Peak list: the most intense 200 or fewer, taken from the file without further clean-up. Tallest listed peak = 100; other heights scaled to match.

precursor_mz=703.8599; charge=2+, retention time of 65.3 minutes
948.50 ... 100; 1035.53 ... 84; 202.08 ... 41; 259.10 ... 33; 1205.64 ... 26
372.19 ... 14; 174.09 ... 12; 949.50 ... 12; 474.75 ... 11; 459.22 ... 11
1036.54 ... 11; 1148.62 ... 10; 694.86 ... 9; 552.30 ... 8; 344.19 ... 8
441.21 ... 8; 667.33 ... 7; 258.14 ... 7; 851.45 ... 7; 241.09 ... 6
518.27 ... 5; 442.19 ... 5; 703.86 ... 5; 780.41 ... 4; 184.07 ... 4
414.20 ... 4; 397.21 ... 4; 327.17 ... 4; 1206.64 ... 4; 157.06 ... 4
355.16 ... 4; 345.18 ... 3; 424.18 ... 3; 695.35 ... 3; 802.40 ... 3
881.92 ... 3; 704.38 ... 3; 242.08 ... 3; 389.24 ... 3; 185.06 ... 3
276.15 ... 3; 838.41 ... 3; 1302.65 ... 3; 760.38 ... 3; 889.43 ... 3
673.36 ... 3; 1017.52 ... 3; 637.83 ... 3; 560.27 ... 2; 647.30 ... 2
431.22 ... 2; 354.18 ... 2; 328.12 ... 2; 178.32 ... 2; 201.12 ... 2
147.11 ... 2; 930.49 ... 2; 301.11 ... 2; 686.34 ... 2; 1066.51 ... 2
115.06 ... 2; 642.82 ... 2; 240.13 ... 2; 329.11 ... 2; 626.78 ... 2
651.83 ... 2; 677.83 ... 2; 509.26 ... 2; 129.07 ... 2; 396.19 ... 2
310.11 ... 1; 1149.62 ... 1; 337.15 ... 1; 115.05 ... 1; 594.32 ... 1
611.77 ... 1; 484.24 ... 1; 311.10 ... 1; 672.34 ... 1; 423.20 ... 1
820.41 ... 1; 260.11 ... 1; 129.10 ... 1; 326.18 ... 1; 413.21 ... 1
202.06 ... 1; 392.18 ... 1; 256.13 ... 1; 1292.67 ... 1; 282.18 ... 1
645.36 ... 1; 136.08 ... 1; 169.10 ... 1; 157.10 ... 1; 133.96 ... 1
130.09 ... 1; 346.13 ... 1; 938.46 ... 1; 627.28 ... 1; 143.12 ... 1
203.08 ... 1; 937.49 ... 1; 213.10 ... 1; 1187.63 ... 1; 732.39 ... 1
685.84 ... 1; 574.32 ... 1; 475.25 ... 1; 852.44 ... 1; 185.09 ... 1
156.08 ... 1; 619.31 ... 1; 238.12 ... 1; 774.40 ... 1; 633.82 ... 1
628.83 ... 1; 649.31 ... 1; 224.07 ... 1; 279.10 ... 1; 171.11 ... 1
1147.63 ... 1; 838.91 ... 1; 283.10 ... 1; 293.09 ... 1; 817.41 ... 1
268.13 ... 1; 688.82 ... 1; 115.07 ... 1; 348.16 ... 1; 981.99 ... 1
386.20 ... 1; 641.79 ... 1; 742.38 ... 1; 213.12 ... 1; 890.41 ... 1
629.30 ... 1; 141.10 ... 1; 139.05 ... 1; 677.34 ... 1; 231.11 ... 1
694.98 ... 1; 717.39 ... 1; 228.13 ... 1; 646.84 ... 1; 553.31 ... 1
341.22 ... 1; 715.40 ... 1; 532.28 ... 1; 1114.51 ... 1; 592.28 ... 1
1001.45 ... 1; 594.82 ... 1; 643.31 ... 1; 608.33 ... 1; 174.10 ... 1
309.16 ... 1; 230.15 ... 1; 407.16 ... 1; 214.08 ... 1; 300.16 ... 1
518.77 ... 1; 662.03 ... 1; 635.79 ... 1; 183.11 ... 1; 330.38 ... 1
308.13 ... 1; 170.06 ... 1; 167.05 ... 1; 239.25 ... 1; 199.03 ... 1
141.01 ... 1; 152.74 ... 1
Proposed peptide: NSGLSPALDYLEK
How sure: 0.99
Modifications: none | Calculated monoisotopic mass: 1405.7089 Da | Precursor mass error: -2.6 ppm | Bonds covered: 12 of 12 | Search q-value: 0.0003 | Measured neutral mass: 1405.705 Da
What each peak is: 948.50: y_8; 1035.53: y_9; 202.08: b_2; 259.10: b_3; 1205.64: y_11; 372.19: b_4; 174.09: a_2; 949.50: y_8 iso1; 474.75: y_8^2+; 459.22: b_5; 1036.54: y_9 iso1; 1148.62: y_10; 694.86: parent-H2O^2+; 552.30: y_4; 344.19: a_4; 441.21: b_5-H2O; 667.33: y_5; 258.14: y_2-H2O; 851.45: y_7; 241.09: b_3-H2O; 518.27: y_9^2+; 442.19: b_5-NH3; 703.86: parent^2+; 780.41: y_6; 184.07: b_2-H2O; 397.21: int PALD; 1206.64: y_11 iso1; 355.16: b_4-NH3; 345.18: int SGLS; 695.35: parent-H2O^2+ iso1; 242.08: b_3-NH3; 389.24: y_3; 185.06: b_2-NH3; 276.15: y_2; 673.36: int PALDYL; 1017.52: y_9-H2O; 637.83: y_12-H2O^2+; 560.27: int PALDY; 431.22: a_5; 354.18: b_4-H2O; 201.12: int LS; 147.11: y_1; 930.49: y_8-H2O; 509.26: y_9-H2O^2+; 1149.62: y_10 iso1; 594.32: y_11-H2O^2+; 260.11: b_3 iso1; 129.10: y_1-H2O; 392.18: int LDY; 256.13: int SPA; 1292.67: y_12; 282.18: int PAL; 136.08: imm(Y); 169.10: int PA; 157.10: int SP-CO; 130.09: y_1-NH3; 143.12: int GL-CO; 203.08: b_2 iso1; 1187.63: y_11-H2O; 475.25: y_8^2+ iso1; 852.44: y_7 iso1; 185.09: int SP; 238.12: int SPA-H2O; 279.10: int DY; 171.11: int GL; 141.10: int PA-CO; 231.11: a_3; 646.84: y_12^2+; 553.31: y_4 iso1; 1001.45: b_10-NH3; 594.82: y_11-H2O^2+ iso1; 300.16: int ALD; 518.77: y_9^2+ iso1; 183.11: int LS-H2O

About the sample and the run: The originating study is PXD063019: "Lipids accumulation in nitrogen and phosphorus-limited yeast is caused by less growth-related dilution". Species listed for the study: Yarrowia lipolytica and Rhodotorula toruloides. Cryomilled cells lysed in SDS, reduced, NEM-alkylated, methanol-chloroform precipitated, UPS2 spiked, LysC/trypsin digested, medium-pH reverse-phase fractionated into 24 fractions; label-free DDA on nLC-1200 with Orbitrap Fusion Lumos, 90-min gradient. The sample: strain: IFO0880; material: cells; method: label-free data-dependent acquisition, Orbitrap Fusion Lumos. The proteins underwent trypsin digestion. Fragmentation was carried out by HCD.